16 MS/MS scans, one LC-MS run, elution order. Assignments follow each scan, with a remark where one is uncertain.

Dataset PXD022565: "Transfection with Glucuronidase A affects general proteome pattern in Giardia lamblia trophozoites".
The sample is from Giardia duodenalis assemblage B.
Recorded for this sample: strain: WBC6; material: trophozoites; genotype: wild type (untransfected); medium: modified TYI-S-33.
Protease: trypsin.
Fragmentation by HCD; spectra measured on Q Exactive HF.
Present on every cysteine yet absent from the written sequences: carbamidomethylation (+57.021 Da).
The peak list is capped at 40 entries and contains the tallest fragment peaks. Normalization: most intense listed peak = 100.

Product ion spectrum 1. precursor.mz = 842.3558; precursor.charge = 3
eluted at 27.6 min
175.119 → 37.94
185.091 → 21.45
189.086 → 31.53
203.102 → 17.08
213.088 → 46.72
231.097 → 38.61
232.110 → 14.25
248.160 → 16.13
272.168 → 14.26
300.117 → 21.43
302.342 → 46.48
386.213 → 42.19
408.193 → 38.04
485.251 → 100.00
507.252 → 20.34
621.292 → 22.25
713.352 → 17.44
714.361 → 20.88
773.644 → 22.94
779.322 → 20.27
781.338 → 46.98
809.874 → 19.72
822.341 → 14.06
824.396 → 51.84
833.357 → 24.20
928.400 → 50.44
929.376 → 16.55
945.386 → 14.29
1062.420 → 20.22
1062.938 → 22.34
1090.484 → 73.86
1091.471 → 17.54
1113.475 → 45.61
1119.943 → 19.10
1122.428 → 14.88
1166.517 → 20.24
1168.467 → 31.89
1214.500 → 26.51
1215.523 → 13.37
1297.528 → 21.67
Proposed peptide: STPDSFSCKDNATGQFCNVCTK with an M+1 precursor
Est. probability: 0.90
Mods: only the fixed ones | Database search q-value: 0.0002 | Order not fixed by the main ion series: S1-T2, D4-F6, S7-T13, G14-Q15, T21-K22
Peak identities: b2 189.086, y2 248.160, int. PDS 300.117, y3 408.193, y4 507.252, y5 621.292, y20+++ 779.322, y6 781.338, y7 928.400, y16++ 945.386, y9 1113.475, y19++ 1119.943

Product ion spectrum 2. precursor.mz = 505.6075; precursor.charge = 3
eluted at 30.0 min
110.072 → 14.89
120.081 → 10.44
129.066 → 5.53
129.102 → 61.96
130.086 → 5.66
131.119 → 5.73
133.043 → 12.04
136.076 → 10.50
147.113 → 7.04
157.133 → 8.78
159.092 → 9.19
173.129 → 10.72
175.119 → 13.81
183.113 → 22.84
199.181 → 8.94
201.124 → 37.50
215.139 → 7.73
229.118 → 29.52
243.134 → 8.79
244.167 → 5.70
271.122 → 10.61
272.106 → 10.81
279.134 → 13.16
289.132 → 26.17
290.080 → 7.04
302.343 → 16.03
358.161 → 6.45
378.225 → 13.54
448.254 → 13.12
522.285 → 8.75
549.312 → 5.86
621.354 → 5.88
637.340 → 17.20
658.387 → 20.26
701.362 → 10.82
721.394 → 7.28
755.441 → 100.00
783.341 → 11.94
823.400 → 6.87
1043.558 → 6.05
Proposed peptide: LDLECKPPLTTAR with an M+1 precursor
Est. probability: 0.99
Mods: only the fixed ones | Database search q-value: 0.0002 | Order not fixed by the main ion series: L1-D2, L3-E4, C5-K6, P8-L9, T10-A12
Peak identities: imm(C(cam)) 133.043, y1 175.119, a2 201.124, b2 229.118, int. DLE 358.161, y7++ 378.225, y4 448.254, y9++ 522.285, y6 658.387, y7 755.441, y9 1043.558

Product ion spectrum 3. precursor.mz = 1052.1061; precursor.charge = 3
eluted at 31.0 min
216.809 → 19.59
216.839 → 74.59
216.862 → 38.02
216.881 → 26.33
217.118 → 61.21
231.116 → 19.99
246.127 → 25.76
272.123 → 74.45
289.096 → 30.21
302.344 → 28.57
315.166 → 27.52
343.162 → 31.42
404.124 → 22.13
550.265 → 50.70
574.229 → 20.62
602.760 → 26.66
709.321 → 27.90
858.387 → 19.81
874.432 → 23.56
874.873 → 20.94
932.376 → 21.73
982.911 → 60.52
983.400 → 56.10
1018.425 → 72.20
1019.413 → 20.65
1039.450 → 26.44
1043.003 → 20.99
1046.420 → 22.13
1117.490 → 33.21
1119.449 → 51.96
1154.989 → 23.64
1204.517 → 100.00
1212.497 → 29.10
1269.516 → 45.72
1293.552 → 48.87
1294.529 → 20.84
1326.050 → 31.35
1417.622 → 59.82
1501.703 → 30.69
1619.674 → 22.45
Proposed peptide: VDGACIDNACITDESDGGVSVCNGHGSCVK with an M+1 precursor
Est. probability: 0.98
Mods: only the fixed ones | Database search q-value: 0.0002 | Order not fixed by the main ion series: V1-G3, D7-N8, S15-D16, G17-V19, N23-H25, G26-K30
Peak identities: b3 272.123, int. GAC 289.096, a4 315.166, b4 343.162, int. DGAC 404.124, y5 550.265, y11++ 602.760, y14++ 709.321, y8 858.387, y17++ 874.873, y18++ 932.376, y19++ 982.911, y9 1018.425, y20++ 1039.450, y10 1117.490, y21++ 1119.449, y22++ 1154.989, y11 1204.517, y24++ 1269.516, y25++ 1326.050, y14 1417.622, y16 1619.674

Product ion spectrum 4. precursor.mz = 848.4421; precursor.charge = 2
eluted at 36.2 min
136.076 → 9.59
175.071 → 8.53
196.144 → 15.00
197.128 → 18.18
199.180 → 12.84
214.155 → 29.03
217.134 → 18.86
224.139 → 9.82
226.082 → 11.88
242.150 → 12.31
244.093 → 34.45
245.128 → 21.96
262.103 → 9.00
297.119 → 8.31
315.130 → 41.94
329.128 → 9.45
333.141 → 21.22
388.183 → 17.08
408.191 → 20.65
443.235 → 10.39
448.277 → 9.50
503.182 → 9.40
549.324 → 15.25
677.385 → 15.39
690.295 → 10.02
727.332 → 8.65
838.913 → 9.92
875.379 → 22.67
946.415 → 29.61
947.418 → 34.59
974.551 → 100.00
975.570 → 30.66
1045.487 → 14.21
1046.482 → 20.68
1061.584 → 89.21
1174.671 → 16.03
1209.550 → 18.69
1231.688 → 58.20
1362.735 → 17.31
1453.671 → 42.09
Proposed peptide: SSSAMGLSPSIQTSLTK with an M+1 precursor
Est. probability: 0.90
Mods: none | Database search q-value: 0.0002 | Order not fixed by the main ion series: P9-I11, S14-K17
Peak identities: b2 175.071, int. IQ-CO 214.155, int. IQ 242.150, b3-H2O 244.093, b3 262.103, b4-H2O 315.130, b4 333.141, y4 448.277, y5 549.324, y6 677.385, y9 974.551, y10 1061.584, y11 1174.671, y12 1231.688, y13 1362.735

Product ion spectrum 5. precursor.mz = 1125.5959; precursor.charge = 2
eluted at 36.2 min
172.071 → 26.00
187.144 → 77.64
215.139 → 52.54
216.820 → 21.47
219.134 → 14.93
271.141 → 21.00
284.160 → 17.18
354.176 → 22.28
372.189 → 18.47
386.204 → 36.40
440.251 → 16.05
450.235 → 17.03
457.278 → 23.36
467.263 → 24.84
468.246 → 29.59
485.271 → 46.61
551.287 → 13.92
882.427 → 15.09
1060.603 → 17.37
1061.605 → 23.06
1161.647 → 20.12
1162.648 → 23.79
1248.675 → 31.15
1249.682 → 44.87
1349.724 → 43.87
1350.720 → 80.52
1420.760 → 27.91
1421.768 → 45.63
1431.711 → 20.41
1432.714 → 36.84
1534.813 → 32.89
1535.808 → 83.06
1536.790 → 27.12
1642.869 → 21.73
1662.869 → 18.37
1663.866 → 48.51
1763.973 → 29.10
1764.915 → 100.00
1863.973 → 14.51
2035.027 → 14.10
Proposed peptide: TIGNVTQNATSTSRPLTVSTLS with an M+2 precursor
Est. probability: 0.80
Also possible: TIGNVTQN[+0.9840]ATSTSRPLTVSTLS with an M+1 precursor (0.10); TIGNVTQ[+0.9840]NATSTSRPLTVSTLS with an M+1 precursor (0.05)
Either deamidation, or the instrument picked a heavier isotope.
Peak identities, taking the likeliest candidate: a2 187.144, b2 215.139, y2 219.134, int. GNV 271.141, int. GNVT 372.189, b4 386.204, a5 457.278, b5-H2O 467.263, b5-NH3 468.246, b5 485.271, b9-NH3 882.427, y10 1060.603, y10 M+1 1061.605, y11 1161.647, y11 M+1 1162.648, y12 1248.675, y12 M+1 1249.682, y13 1349.724, y13 M+1 1350.720, y14 1420.760, y14 M+1 1421.768, b14 1431.711, b14 M+1 1432.714, y15 1534.813, y15 M+1 1535.808, y16 1662.869, y16 M+1 1663.866

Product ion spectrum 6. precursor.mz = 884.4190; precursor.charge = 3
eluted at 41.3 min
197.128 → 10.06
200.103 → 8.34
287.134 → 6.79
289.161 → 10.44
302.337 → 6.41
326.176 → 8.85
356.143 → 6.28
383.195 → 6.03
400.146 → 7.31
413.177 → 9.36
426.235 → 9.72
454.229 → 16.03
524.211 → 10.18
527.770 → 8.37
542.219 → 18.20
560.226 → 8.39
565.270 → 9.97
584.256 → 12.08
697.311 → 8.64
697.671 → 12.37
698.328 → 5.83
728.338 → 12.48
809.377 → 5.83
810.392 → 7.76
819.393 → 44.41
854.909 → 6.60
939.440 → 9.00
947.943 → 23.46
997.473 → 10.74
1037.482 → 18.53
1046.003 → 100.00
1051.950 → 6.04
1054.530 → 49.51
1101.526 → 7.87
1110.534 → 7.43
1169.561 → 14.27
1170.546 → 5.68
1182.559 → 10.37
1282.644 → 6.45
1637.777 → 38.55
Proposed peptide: AAGSGSEPVEGAPEEIDPTKYFENR with an M+1 precursor
Est. probability: 0.99
Mods: none | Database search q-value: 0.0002 | Order not fixed by the main ion series: A1-G3, G5-S6, E10-G11, P13-E15, P18-K20, F22-E23, N24-R25
Peak identities: int. PV 197.128, b3 200.103, b4 287.134, y2 289.161, int. PEE 356.143, int. PVEG 383.195, b6-H2O 413.177, int. PVEGA 454.229, y8++ 527.770, b7-H2O 542.219, b7 560.226, y4 565.270, int. PEEID 584.256, y5 728.338, y13-H2O++ 810.392, y13++ 819.393, y14++ 854.909, y16-NH3++ 939.440, y16++ 947.943, y17++ 997.473, y18-NH3++ 1037.482, y18++ 1046.003, y8 1054.530, y19-H2O++ 1101.526, y19++ 1110.534, y9 1169.561, y21++ 1182.559, y10 1282.644, y13 1637.777

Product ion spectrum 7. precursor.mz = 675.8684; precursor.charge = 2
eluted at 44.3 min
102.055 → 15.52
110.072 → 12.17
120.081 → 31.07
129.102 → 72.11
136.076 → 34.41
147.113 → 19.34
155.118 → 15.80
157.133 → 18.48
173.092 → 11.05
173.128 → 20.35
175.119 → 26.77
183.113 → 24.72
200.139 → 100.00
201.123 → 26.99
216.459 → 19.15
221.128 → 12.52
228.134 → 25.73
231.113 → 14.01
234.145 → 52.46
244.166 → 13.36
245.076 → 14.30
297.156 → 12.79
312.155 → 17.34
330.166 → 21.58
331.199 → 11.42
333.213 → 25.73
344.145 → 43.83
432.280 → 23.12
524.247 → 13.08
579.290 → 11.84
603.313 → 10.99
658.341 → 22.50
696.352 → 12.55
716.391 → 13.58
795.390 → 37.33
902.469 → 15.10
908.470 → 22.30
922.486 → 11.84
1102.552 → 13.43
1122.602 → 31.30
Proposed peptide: NISIDYLSLSPK with an M+1 precursor
Est. probability: 0.80
Peak identities: y1-H2O 129.102, imm(Y) 136.076, y1 147.113, a2 200.139, b2 228.134, y2 244.166, b3-H2O 297.156, y3 331.199, y8 922.486, y10 1122.602

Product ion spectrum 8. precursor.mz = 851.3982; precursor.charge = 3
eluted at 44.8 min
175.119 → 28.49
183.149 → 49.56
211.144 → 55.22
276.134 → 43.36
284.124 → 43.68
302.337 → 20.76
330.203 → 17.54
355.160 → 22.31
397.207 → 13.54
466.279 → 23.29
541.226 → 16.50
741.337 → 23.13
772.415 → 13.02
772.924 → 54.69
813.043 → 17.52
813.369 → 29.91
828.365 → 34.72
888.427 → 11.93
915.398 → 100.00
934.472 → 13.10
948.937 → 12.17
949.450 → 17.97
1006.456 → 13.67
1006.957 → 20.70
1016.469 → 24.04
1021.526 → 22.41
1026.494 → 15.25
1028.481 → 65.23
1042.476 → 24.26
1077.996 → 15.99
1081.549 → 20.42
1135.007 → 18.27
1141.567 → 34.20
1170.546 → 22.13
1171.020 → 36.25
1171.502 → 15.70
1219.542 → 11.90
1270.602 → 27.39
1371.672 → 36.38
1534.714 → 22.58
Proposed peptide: LPADAADSFQYTELLSSCDKYR with an M+2 precursor
Est. probability: 0.55
Also possible: LPADAADSFQ[+0.9840]YTELLSSCDKYR with an M+1 precursor (0.40)
Either deamidation, or the instrument picked a heavier isotope.
Peak identities, taking the likeliest candidate: y1 175.119, a2 183.149, b2 211.144, int. FQ 276.134, int. PAD 284.124, int. PADA 355.160, b4 397.207, y3 466.279, int. PADAAD 541.226, b8 741.337, y6 828.365, y7 915.398, y15++ 948.937, y16++ 1006.456, y16++ M+1 1006.957, b10 1016.469, y8 1028.481, y19++ 1135.007, y9 1141.567, y10 1270.602, y11 1371.672, y12 1534.714

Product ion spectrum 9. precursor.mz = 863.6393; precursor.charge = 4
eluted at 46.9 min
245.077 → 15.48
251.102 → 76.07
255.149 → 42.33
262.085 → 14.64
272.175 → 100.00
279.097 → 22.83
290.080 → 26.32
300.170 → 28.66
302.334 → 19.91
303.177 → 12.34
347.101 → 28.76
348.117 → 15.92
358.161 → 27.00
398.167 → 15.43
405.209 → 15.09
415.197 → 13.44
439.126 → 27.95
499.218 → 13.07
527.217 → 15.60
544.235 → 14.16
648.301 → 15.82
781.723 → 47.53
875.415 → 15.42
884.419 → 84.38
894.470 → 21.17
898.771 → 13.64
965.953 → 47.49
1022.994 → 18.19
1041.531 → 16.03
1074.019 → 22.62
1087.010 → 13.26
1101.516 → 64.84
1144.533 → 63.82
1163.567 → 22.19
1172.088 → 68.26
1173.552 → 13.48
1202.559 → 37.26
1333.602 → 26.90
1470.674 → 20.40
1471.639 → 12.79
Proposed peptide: DYCEGMTSYPVGFNHQGISQHFTQFLNSGK with an M+2 precursor
Est. probability: 0.90
Mods: only the fixed ones | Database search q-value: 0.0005 | Order not fixed by the main ion series: D1-Y2, E4-M6, T7-Y9, P10-V11, G12-H21, T23-L26, N27-K30
Peak identities: a2 251.102, b2 279.097, int. CEG 347.101, y4 405.209, b3 439.126, y21+++ 781.723, y8 894.470, y24+++ 898.771, y9 1041.531, y19++ 1074.019, y21-NH3++ 1163.567, y21++ 1172.088

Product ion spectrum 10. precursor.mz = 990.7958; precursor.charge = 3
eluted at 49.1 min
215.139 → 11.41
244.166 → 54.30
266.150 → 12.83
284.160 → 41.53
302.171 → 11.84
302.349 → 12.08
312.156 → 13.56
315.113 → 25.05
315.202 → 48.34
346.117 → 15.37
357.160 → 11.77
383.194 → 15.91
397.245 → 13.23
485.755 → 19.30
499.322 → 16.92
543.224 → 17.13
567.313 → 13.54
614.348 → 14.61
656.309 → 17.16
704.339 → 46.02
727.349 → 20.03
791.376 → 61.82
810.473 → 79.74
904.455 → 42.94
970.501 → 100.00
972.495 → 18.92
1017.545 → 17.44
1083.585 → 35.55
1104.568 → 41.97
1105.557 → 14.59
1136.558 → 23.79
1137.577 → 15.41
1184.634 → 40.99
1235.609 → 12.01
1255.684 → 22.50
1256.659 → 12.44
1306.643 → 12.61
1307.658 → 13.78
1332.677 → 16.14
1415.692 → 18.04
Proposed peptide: LSTLFNSDCIGCGQCATICPVDAIAPK with an M+2 precursor
Est. probability: 0.85
Mods: only the fixed ones | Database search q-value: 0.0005 | Order not fixed by the main ion series: L1-T3, L4-Q14, C15-A16, P20-V21, A23-I24, P26-K27
Peak identities: int. TL 215.139, y2 244.166, b3-H2O 284.160, b3 302.171, int. PVD 312.156, y3 315.202, int. CGQ 346.117, int. CPV 357.160, int. PVDA 383.194, b4-H2O 397.245, y9++ 485.755, y5 499.322, int. PVDAIA 567.313, y6 614.348, y8 810.473, y9 970.501, y10 1083.585, y11 1184.634, y13 1415.692

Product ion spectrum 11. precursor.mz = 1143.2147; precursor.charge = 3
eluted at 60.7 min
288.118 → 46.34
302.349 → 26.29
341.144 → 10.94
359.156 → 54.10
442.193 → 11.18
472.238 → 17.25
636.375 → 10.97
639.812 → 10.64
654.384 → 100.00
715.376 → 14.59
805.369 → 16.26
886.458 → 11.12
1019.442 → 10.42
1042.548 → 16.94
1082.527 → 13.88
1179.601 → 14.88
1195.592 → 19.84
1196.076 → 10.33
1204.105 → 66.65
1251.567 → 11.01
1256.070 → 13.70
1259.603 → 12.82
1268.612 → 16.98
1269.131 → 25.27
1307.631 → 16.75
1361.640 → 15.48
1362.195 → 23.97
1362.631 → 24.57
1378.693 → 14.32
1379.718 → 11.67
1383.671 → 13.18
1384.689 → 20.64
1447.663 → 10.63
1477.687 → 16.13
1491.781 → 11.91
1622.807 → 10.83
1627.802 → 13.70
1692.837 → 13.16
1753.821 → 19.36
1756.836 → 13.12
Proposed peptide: SEAAITMWEPMNNTVQMLAQHGVTMPPEALK with an M+2 precursor
Est. probability: 0.90
Mods: none | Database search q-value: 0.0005 | Order not fixed by the main ion series: S1-A3, T6-M7, P10-Q16, A19-Q20, G22-V23, T24-M25, P26-K31
Peak identities: b3 288.118, b4-H2O 341.144, b4 359.156, b5 472.238, y6-H2O 636.375, y6 654.384, y8 886.458, b9 1019.442, y10 1042.548, y11 1179.601, y22-NH3++ 1195.592, y22++ 1204.105, y23-H2O++ 1259.603, y23++ 1268.612, y24++ 1361.640, y13 1378.693, y26++ 1477.687, y14 1491.781, y15 1622.807

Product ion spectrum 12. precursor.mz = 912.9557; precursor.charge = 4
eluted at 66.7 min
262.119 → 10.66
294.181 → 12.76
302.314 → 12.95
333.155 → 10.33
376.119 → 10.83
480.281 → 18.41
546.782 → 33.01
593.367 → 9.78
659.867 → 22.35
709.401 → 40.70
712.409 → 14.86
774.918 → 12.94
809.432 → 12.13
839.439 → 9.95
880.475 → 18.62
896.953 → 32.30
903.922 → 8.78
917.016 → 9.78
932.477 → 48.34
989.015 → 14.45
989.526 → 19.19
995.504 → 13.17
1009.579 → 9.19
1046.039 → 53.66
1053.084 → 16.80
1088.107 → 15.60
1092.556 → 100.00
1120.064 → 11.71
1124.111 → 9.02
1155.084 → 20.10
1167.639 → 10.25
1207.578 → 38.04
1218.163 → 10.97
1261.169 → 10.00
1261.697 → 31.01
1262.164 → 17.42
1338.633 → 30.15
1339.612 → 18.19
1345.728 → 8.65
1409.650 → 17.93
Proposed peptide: RKPGLVFSGFTAGVMEDALNFAMDPDASELSVFK with an M+2 precursor
Est. probability: 0.98
Mods: none | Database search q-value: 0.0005 | Order not fixed by the main ion series: R1-A12, S28-E29, S31-V32, F33-K34
Peak identities: int. NF 262.119, y2 294.181, int. NFA 333.155, int. MED 376.119, y4 480.281, y10++ 546.782, y5 593.367, b13++ 659.867, b14++ 709.401, b15++ 774.918, y7 809.432, b16++ 839.439, y8 880.475, b17++ 896.953, b18++ 932.477, b19++ 989.015, y9 995.504, b20++ 1046.039, y10 1092.556, b22++ 1155.084, y11 1207.578, b12 1261.697, y12 1338.633, y13 1409.650

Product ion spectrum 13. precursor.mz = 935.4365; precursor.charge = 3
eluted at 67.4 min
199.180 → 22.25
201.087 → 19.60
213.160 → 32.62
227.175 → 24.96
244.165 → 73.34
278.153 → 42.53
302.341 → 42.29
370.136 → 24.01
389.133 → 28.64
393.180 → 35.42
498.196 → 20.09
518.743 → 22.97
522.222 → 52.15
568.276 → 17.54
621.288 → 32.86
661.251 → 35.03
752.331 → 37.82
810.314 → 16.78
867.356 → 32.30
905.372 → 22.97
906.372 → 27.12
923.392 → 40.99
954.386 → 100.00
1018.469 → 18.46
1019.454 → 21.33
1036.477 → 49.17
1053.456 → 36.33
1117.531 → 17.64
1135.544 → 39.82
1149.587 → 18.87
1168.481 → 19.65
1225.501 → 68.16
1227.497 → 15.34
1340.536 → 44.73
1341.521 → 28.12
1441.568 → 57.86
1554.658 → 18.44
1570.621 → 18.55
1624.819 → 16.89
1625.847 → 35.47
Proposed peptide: ESNGQYMILVLLTDGDVSN[+0.9840]MVEDMK with an M+2 precursor
Est. probability: 0.90
Mods: deamidation on N19 | Order not fixed by the main ion series: E1-M7, M24-K25
Peak identities: int. IL-CO 199.180, int. LV 213.160, int. IL 227.175, y2 278.153, b4-H2O 370.136, y3 393.180, b5-H2O 498.196, y4 522.222, y5 621.288, b6-H2O 661.251, y6 752.331, b7 810.314, y7 867.356, b8-H2O 905.372, b8-NH3 906.372, b8 923.392, y8 954.386, b9-H2O 1018.469, b9-NH3 1019.454, b9 1036.477, y9 1053.456, b10-H2O 1117.531, b10 1135.544, y10 1168.481, y11 1225.501, y12 1340.536, y13 1441.568, y14 1554.658

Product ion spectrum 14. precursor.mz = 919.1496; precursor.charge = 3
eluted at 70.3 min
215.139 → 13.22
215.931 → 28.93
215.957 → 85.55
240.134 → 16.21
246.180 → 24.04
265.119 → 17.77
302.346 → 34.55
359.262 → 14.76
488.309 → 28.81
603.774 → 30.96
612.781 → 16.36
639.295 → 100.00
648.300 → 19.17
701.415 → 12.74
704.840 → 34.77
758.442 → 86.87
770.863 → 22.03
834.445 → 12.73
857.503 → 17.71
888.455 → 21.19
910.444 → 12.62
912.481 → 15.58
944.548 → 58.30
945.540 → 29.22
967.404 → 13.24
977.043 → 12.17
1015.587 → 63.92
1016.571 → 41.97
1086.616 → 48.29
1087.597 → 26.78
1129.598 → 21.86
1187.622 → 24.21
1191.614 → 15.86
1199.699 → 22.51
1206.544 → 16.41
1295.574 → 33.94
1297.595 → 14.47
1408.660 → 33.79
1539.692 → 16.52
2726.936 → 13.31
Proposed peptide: YDGGAQDIFGVTALM[+15.9949]IAASVGNVEIVK with an M+1 precursor
Est. probability: 0.90
Mods: oxidation on M15 | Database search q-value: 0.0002 | Order not fixed by the main ion series: Y1-F9, G10-A13, N22-V23, V26-K27
Peak identities: y2 246.180, y3 359.262, y4 488.309, y6 701.415, y7 758.442, y8 857.503, y9 944.548, b9 967.404, y10 1015.587, y11 1086.616, y12 1199.699, b12-H2O 1206.544, b13 1295.574, b14 1408.660

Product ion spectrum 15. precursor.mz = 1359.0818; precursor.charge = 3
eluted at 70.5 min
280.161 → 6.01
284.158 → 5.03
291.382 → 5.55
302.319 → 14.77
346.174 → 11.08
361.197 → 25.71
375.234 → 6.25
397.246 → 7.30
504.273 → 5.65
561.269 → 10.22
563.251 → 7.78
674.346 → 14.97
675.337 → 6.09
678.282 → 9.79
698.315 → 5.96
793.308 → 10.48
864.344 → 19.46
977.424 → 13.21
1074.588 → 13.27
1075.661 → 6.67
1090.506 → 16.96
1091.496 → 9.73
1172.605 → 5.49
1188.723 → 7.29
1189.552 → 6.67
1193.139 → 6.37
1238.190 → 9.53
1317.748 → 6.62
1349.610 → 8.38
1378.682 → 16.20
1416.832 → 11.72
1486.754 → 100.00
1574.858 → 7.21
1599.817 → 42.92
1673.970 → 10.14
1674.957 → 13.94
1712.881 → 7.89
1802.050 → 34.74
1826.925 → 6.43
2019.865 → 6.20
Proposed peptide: VTTLLSLPHIIEVTGVQPFTTNILPTVVLLADDSDWR with an M+1 precursor
Est. probability: 0.90
Mods: none | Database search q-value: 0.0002 | Order not fixed by the main ion series: V1-I10, T14-V16, P18-T21, P25-V28, S34-D35, W36-R37
Peak identities: b3-H2O 284.158, int. PFT 346.174, y2 361.197, b4-H2O 397.246, y4 563.251, int. PFTTNI 674.346, y5 678.282, y6 793.308, y7 864.344, y8 977.424, b10 1075.661, y9 1090.506, b11 1188.723, b23++ 1238.190, b12 1317.748, b13 1416.832, y13 1486.754, y14 1599.817, b16 1673.970, y15 1712.881, b17 1802.050, y16 1826.925

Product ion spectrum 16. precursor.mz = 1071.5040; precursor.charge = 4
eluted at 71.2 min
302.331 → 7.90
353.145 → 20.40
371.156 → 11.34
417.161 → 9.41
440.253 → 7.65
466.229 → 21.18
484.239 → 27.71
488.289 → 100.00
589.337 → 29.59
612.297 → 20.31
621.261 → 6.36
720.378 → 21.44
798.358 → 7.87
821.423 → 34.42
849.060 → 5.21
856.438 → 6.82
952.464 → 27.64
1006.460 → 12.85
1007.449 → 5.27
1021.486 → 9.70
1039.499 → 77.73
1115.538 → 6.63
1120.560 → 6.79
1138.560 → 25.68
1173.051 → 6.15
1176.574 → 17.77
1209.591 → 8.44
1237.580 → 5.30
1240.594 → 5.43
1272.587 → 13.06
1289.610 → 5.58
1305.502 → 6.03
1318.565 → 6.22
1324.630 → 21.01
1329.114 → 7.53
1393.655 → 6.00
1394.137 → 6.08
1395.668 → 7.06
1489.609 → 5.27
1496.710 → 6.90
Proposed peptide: GDPTIQGESMCELAAQLIDKADEALETADAVSMTMTPLMK with an M+1 precursor
Est. probability: 0.90
Mods: only the fixed ones | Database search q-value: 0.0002 | Order not fixed by the main ion series: G1-T4, G7-E8, S9-E12, L13-A14, A15-A24, P37-K40
Peak identities: b4-H2O 353.145, b4 371.156, int. ETAD 417.161, int. PTIQ 440.253, b5-H2O 466.229, b5 484.239, y4 488.289, y5 589.337, b6 612.297, y6 720.378, b8 798.358, y7 821.423, y8 952.464, y9-H2O 1021.486, y9 1039.499, y10-H2O 1120.560, y10 1138.560, y11 1209.591, b24++ 1272.587, b12 1305.502, y12 1324.630, b25++ 1329.114, b26++ 1393.655, y13 1395.668, b14 1489.609, y14 1496.710